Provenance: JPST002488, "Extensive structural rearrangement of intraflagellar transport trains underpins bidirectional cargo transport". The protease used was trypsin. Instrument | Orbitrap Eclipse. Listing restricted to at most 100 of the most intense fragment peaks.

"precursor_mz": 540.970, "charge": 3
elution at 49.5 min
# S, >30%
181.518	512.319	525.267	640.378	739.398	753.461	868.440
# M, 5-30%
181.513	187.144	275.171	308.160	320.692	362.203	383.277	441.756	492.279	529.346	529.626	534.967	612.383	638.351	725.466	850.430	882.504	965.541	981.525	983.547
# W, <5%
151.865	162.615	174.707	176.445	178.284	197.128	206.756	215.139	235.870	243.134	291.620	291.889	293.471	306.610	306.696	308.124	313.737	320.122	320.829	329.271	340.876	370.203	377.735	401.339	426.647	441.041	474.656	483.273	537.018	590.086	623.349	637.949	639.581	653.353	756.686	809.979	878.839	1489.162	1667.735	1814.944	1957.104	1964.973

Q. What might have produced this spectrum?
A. RLLEQIETIYSGAK, near certain

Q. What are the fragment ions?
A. 275.171 (y3); 362.203 (y4); 525.267 (y5); 638.351 (y6); 739.398 (y7); 370.203 (y7^2+); 868.440 (y8); 981.525 (y9); 383.277 (b3); 512.319 (b4); 640.378 (b5); 320.692 (b5^2+); 753.461 (b6); 882.504 (b7); 441.756 (b7^2+); 983.547 (b8); 492.279 (b8^2+); 850.430 (y8-18); 623.349 (b5-17); 965.541 (b8-18); 483.273 (b8-18^2+); 612.383 (a5); 725.466 (a6); 534.967 (precursor-18^3+); 187.144 (int TI-28); 197.128 (int TI-18); 215.139 (int TI); 243.134 (int LE); 308.124 (int YSG)

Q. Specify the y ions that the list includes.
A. y3, y4, y5, y6, y7, y8 and y9.